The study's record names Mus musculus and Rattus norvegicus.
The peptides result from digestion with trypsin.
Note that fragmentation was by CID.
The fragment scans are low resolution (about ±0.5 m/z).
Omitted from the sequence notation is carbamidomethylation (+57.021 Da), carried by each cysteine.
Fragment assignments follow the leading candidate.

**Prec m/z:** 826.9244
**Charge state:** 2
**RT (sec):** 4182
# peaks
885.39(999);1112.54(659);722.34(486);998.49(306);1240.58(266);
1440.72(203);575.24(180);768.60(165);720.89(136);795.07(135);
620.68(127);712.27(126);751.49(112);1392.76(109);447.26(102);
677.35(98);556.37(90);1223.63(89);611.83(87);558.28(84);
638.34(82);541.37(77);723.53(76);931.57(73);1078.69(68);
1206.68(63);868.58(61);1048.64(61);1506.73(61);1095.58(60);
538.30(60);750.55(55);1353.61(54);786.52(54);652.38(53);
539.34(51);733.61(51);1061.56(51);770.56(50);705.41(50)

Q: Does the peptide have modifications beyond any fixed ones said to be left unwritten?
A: Yes, it bears oxidation on M9.

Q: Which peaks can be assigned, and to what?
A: 447.26 (y3), 541.37 (b5), 558.28 (y4-NH3), 575.24 (y4), 620.68 (y9^2), 638.34 (b6-NH3), 677.35 (y10^2), 705.41 (y5-NH3), 720.89 (y11^2), 722.34 (y5), 723.53 (y5 iso1), 750.55 (b7-H2O), 751.49 (b7-NH3), 768.60 (b7), 770.56 (y12^2), 885.39 (y6), 931.57 (b8), 998.49 (y7), 1061.56 (b9-NH3), 1078.69 (b9), 1095.58 (y8-NH3), 1112.54 (y8), 1206.68 (b10), 1223.63 (y9-NH3), 1240.58 (y9), 1353.61 (y10), 1392.76 (b11), 1440.72 (y11), 1506.73 (b12)

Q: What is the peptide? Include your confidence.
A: {"LVSLQNLYM[Oxidation]QWNK": "confident"}

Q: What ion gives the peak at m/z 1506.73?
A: The ion observed at m/z 1506.73 is b12. It represents the first 12 residues (LVSLQNLYMQWN), charge 1+.

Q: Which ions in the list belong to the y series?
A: y3, y4, y5, y6, y7, y8, y9, y10, y11 and y12.